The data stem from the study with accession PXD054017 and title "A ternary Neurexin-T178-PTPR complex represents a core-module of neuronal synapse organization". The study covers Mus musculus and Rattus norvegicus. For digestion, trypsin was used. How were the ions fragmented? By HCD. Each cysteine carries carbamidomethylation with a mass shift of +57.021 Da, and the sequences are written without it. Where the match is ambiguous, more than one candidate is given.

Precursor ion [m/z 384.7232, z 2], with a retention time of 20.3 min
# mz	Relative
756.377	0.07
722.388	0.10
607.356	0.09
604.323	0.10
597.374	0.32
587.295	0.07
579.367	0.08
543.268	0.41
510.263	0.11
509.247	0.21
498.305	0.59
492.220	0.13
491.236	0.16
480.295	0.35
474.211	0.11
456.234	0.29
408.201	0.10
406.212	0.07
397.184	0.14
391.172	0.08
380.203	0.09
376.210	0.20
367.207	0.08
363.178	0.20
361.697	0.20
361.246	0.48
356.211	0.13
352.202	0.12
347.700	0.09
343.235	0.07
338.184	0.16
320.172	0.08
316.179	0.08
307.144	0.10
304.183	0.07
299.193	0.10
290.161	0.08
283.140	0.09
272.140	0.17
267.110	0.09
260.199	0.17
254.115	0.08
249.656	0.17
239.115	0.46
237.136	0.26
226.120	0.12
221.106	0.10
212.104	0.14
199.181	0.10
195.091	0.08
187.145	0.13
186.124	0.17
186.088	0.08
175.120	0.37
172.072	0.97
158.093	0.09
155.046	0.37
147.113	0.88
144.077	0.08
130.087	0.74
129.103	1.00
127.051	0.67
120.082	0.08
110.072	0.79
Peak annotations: 147.113 is y1+ +K, 260.199 is y2+ +L, 361.246 is y3+ +T, 498.305 is y4+ +H, 249.656 is y4++, 597.374 is y5+ +V, 299.193 is y5++, 356.211 is y6++ +N, 172.072 is b2+ +GN, 408.201 is b4+ +VH, 509.247 is b5+ +T, 129.103 is y1-H2O+, 130.087 is y1-NH3+, 343.235 is y3-H2O+, 480.295 is y4-H2O+, 579.367 is y5-H2O+, 347.700 is y6-NH3++, 155.046 is b2-NH3+, 254.115 is b3-NH3+, 391.172 is b4-NH3+, 491.236 is b5-H2O+, 492.220 is b5-NH3+, 604.323 is b6-H2O+, 144.077 is a2+, 380.203 is a4+, 376.210 is precursor-NH3++, 221.106 is int. HT-H2O, 237.136 is int. VH, 239.115 is int. HT, 320.172 is int. VHT-H2O, 338.184 is int. VHT, 352.202 is int. HTL, 110.072 is Imm-H
Peptide candidates:
  GNVHTLK (prob. 0.99)
Chemical formula: C33H57N11O10
Precursor mass error: +3.7 ppm
Share of listed intensity explained: 68%
Cleavages seen: 6 of 6
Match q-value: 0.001
Neutral mass: 767.432 Da